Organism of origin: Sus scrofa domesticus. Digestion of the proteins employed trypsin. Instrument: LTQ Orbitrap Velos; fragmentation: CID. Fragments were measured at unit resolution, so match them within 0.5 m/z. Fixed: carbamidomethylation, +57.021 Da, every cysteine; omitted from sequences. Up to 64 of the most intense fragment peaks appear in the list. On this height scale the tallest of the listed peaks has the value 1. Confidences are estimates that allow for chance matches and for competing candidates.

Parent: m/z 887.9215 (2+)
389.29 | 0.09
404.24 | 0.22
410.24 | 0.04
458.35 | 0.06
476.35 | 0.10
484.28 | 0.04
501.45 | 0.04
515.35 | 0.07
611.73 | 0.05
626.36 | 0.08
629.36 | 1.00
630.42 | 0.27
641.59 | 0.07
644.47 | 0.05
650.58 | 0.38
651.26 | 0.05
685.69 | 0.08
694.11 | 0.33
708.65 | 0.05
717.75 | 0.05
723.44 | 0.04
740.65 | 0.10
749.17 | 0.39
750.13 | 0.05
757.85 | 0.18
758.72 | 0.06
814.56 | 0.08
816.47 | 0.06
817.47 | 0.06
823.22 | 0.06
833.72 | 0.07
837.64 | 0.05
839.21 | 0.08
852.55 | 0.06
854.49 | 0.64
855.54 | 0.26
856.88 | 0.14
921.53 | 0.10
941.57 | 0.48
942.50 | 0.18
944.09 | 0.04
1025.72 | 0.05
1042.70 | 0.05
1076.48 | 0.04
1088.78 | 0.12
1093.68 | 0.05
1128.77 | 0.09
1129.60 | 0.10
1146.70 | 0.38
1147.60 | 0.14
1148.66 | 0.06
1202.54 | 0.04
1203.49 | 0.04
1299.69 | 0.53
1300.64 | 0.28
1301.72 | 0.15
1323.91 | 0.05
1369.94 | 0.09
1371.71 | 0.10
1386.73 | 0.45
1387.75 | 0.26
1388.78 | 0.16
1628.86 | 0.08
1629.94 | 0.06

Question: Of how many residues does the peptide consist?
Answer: Its length is 16 residues.

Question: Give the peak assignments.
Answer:
404.24,y4
629.36,y6 +PQ
854.49,y8 +PQ
941.57,y9 +S
1088.78,y10 +M(+15.99)
1202.54,y11 +N
1299.69,y12 +P
650.58,y12²⁺
1386.73,y13 +S
694.11,y13²⁺
757.85,y14²⁺ +Q
814.56,y15²⁺ +L
389.29,b3 +FLQ
476.35,b4 +S
921.53,b8
1146.70,b10 +PQ
1371.71,b12 +PQ
1628.86,b15 +GAE
515.35,y5-NH3
837.64,y8-NH3
749.17,y14-H2O²⁺
458.35,b4-H2O
816.47,b7-H2O
817.47,b7-NH3
1129.60,b10-NH3
630.42,y6 M+1
855.54,y8 M+1
942.50,y9 M+1
1147.60,b10 M+1
1300.64,y12 M+1
1387.75,y13 M+1
1629.94,b15 M+1

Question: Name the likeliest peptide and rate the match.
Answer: FLQSPNM(+15.99)SPQPQGAEK (0.99)

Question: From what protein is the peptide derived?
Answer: Spermatogenesis associated 32 (A0A8D1KCP9), residues 295 to 310 (not unique: other genes encoding it, 9).